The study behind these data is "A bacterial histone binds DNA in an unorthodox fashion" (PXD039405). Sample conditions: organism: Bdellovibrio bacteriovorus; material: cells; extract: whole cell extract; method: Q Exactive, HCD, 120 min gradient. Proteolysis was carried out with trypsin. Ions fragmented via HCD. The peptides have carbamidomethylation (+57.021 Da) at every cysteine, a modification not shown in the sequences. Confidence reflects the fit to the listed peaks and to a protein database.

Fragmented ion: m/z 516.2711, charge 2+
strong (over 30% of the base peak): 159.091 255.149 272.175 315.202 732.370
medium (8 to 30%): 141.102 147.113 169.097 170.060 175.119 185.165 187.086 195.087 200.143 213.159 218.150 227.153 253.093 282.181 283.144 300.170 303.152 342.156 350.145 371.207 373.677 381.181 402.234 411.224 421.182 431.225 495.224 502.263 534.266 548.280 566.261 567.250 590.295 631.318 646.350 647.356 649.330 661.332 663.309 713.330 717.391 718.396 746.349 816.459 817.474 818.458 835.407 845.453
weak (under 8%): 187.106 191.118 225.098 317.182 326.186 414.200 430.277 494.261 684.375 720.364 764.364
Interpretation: WLAAGMSPAK
Reliability: high
Also possible: none close
PTMs: none
Chemical formula: C47H74N12O12S
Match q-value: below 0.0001
Protein match: ADP-L-glycero-D-manno-heptose-6-epimerase (hldD, A0A1Z3N4J7)
Residues: 291-300
Organism: Bdellovibrio bacteriovorus
Neutral mass: 1030.528 Da
Stretches of unproven order: G5-M6
Fragment annotation: 147.113 y1, 159.091 imm W, 218.150 y2, 272.175 a2, 300.170 b2, 315.202 y3, 371.207 b3, 402.234 y4, 590.295 y6, 661.332 y7, 732.370 y8, 845.453 y9
Likely also present: DHPAIETAFANSM[Oxidation]K, charge 3, m/z 516.58; its peaks: 253.093 b2, 350.145 b3, 381.181 y3, 421.182 b4, 495.224 y4, 534.266 b5, 566.261 y5, 663.309 b6, 713.330 y6